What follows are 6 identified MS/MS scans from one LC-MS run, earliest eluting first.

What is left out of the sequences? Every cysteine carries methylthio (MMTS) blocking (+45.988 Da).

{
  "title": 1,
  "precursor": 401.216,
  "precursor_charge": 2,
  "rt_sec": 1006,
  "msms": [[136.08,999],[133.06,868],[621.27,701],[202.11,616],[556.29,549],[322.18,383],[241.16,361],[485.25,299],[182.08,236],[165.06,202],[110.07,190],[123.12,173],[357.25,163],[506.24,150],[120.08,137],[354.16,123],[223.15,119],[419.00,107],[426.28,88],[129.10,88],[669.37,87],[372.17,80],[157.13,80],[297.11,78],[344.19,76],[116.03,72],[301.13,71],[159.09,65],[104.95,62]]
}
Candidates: {"AIHYALN": "90%"}
Molecular formula: C37H56N10O10
Monoisotopic mass: 800.4181 Da
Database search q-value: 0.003
From protein: CD9 antigen (CD9, P21926)
Protein positions: 145-151
Peptide ends: one end was not made by the enzyme
Annotation:
mz,ion
110.07,imm. H
116.03,y1-NH3
133.06,y1
136.08,imm. Y
157.13,a2
301.13,internal-HY
322.18,b3
372.17,internal-HYA
485.25,b4
556.29,b5
669.37,b6

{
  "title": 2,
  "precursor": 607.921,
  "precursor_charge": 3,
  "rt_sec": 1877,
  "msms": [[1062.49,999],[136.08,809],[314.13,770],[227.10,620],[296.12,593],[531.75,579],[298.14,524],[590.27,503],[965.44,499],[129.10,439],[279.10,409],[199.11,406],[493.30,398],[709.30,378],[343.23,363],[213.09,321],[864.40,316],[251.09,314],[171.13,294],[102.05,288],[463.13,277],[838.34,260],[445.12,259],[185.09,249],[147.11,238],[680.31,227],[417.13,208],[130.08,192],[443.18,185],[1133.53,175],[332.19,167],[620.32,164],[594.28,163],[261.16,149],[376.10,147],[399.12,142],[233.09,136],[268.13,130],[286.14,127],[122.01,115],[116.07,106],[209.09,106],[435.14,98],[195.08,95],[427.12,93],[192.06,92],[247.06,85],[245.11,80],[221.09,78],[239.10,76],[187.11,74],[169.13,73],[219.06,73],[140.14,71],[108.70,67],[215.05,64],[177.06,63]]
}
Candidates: {"(+26.02)-EGTCPEAPTDECKPVK": "90%"}
Monoisotopic mass: 1820.7453 Da
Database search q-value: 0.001
From protein: Serotransferrin (TF, P02787)
Protein positions: 347-362
Annotation:
mz,ion
102.05,imm. E
129.10,y1-H2O
147.11,y1
185.09,a2
195.08,b2-H2O
199.11,internal-PT
209.09,internal-PE-H2O
213.09,b2
219.06,internal-CP-CO
227.10,internal-PE
247.06,internal-CP
286.14,a3
296.12,b3-H2O
298.14,internal-PEA
314.13,b3
343.23,y3
376.10,internal-CPE
435.14,a4
443.18,internal-PTDE
445.12,b4-H2O
463.13,b4
531.75,y9^2
620.32,y5
680.31,y12^2
864.40,y7
965.44,y8
1062.49,y9
1133.53,y10

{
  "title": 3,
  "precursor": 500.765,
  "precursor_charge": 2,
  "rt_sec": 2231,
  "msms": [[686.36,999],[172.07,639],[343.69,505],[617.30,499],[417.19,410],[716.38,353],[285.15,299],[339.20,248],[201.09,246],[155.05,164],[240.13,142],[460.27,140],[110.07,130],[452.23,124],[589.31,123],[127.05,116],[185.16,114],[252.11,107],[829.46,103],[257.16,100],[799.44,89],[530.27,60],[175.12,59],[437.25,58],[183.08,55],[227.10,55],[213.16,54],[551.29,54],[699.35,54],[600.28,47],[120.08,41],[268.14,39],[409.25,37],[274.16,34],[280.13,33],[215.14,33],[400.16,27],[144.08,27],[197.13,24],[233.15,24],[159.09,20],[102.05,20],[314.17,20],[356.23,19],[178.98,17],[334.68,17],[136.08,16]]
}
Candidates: {"GNLVSIHNF": "99%"}
Molecular formula: C45H69N13O13
Monoisotopic mass: 999.5138 Da
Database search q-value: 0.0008
From protein: Bone marrow proteoglycan (PRG2, P13727)
Protein positions: 131-139
Peptide ends: one end was not made by the enzyme
Annotation:
mz,ion
110.07,imm. H
120.08,imm. F
144.08,a2
172.07,b2
185.16,internal-LV-CO
213.16,internal-LV
252.11,internal-HN
257.16,a3
280.13,y2
285.15,b3
400.16,y3-NH3
417.19,y3
437.25,internal-VSIH
452.23,internal-SIHN
530.27,y4
600.28,y5-NH3
617.30,y5
699.35,y6-NH3
716.38,y6
829.46,y7

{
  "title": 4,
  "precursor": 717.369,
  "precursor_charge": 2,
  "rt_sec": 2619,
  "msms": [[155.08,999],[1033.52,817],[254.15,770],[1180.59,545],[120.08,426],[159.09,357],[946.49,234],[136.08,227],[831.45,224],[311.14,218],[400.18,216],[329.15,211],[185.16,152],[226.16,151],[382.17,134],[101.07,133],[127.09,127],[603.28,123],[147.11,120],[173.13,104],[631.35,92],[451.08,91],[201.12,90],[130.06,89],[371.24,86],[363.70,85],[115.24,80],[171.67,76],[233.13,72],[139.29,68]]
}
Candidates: {"(+26.02)-AGVFSDLSNQELK": "85%"}
Monoisotopic mass: 1432.7198 Da
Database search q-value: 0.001
From protein: Diamine oxidase [copper-containing] (AOC1, P19801)
Protein positions: 30-42
Annotation:
mz,ion
101.07,imm. Q
120.08,imm. F
127.09,a2
147.11,y1
155.08,b2
173.13,internal-LS-CO
201.12,internal-LS
226.16,a3
254.15,b3
371.24,y3-H2O
603.28,b6
631.35,y5
831.45,y7
946.49,y8
1033.52,y9
1180.59,y10

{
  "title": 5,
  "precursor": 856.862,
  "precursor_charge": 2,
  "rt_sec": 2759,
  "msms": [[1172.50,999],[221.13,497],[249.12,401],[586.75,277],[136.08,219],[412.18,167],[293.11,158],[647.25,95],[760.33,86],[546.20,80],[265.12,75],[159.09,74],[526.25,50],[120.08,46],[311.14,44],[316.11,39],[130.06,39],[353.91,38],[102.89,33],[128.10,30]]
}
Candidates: {"TFYEPGEEITYSCK": "90%"}
Molecular formula: C76H109N15O26S2
Monoisotopic mass: 1711.7110 Da
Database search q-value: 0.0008
From protein: Beta-2-glycoprotein 1 (APOH, P02749)
Protein positions: 39-52
Annotation:
mz,ion
120.08,imm. F
136.08,imm. Y
221.13,a2
249.12,b2
265.12,internal-TY
293.11,internal-YE
316.11,internal-GEE
412.18,b3
526.25,internal-PGEEI
546.20,y4
586.75,y10^2
647.25,y5
760.33,y6
1172.50,y10

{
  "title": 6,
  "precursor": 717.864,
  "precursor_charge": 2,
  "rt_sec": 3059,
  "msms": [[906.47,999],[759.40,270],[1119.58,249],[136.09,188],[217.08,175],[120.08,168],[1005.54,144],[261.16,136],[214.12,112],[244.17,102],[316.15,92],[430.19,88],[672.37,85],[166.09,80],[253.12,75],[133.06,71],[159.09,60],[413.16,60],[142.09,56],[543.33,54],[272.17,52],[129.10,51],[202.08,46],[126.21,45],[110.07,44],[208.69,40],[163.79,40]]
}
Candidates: {"TN(+0.98)VNVFSELSAPR": "95%"}
Molecular formula: C62H99N17O22
Monoisotopic mass: 1433.7151 Da
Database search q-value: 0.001
From protein: Retinoic acid-induced protein 3 (GPRC5A, Q8NFJ5)
Protein positions: 160-172
Annotation:
mz,ion
120.08,imm. F
214.12,internal-VN
217.08,b2
272.17,y2
316.15,b3
413.16,b4-NH3
430.19,b4
543.33,y5
672.37,y6
759.40,y7
906.47,y8
1005.54,y9
1119.58,y10

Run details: The sample was sourced from Homo sapiens. The study tests whether human amniotic fluid glycoproteins bind the macrophage galactose-type C-type lectin (MGL, CLEC10A), a possible immunoregulatory route during pregnancy. Amniotic fluid proteins were isolated by MGL pull-down and by the GalNAc-binding lectins WFL and VVL, and identified by LC-MS/MS. MGL-isolated proteins were also separated by gel into fractions. Sample details: material: amniotic fluid. Digestion: trypsin. Mass spectrometer used: Orbitrap Exploris 480.